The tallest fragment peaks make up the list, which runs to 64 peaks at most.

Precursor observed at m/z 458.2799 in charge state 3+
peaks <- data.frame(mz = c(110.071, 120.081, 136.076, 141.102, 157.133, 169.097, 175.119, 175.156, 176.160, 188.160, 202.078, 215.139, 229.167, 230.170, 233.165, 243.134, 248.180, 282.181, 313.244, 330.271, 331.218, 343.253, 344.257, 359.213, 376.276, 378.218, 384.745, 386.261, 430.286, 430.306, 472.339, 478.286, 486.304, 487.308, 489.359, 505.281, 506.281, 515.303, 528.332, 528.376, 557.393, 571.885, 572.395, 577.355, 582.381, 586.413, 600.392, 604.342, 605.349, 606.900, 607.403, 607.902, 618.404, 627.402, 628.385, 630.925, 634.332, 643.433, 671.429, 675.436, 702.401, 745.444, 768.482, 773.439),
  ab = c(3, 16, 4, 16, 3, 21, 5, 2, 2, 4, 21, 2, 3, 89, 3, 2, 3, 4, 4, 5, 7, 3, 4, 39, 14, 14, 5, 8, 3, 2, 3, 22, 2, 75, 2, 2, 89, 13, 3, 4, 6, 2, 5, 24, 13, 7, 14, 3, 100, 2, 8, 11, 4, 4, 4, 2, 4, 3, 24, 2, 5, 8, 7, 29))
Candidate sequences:
1. (tmt)-EFVPAIE(-h2o)K(tmt) (prob. 0.90)
Formula: C60[13C]8H107N11[15N]2O16 | Monoisotopic mass: 1371.8168 Da | Mass error: +0.8 ppm | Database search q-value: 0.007 | Precursor neutral mass: 1371.818 Da | Stretches of unproven order: none
Ion assignments:
376.28,y1
487.31,y2
600.39,y3
671.43,y4
768.48,y5
384.75,y5++
359.21,b1
506.28,b2
605.35,b3
702.40,b4
773.44,b5
582.38,y3-H2O
331.22,a1
478.29,a2
577.36,a3
745.44,a5
141.10,int(PA-CO)
169.10,int(PA)
282.18,int(PAI)
120.08,F immonium
230.17,intact tag

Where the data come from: Derived from Chryseobacterium sp. P567. Peptides were produced with trypsin as the protease. Instrument = Orbitrap Exploris 480; fragmentation = HCD.